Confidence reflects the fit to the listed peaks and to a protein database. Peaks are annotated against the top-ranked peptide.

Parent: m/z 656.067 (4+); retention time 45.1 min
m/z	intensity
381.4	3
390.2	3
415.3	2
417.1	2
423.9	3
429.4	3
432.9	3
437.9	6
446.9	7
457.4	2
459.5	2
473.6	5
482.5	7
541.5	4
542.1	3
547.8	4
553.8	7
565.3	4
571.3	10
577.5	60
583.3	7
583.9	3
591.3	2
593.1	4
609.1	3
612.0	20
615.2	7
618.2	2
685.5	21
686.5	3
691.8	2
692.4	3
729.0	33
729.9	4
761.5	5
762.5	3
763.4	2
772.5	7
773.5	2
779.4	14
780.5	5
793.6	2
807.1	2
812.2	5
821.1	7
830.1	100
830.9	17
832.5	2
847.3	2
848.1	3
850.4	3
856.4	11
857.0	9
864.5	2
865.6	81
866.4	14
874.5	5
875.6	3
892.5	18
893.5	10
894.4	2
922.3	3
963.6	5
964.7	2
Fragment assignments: {"612.0": "y11^2+", "685.5": "y12^2+", "772.5": "y14^2+", "830.1": "y15^2+", "865.6": "y16^2+", "692.4": "b6", "779.4": "b7", "892.5": "b8", "963.6": "b9", "856.4": "y16-H2O^2+", "761.5": "b7-H2O", "874.5": "b8-H2O", "577.5": "b5 or y16^3+", "729.0": "y13^2+ or b14^2+", "780.5": "b7 iso1", "893.5": "b8 iso1", "964.7": "b9 iso1"}
ID: VIHINDSLAN[Deamidated]SSFGYSDNHISTTK
ID confidence: 90%
Competing matches: VIHINDSLANSSFGYSDN[Deamidated]HISTTK, probability 5%
Positional isomers that this scan does not fully resolve.
Elemental formula: C113H173N31O41
Calculated mass: 2620.2405 Da
Explained intensity: 67%
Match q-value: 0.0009
Protein: Phospholipid-transporting ATPase DRS2 (DRS2, P39524)
Species: Saccharomyces cerevisiae

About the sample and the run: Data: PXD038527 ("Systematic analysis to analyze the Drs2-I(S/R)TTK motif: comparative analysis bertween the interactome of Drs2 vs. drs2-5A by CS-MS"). Taxon: Saccharomyces cerevisiae. The digestion used trypsin. MS instrument: LTQ Orbitrap Velos | fragmentation: CID. Fragment m/z values are accurate only to about 0.5.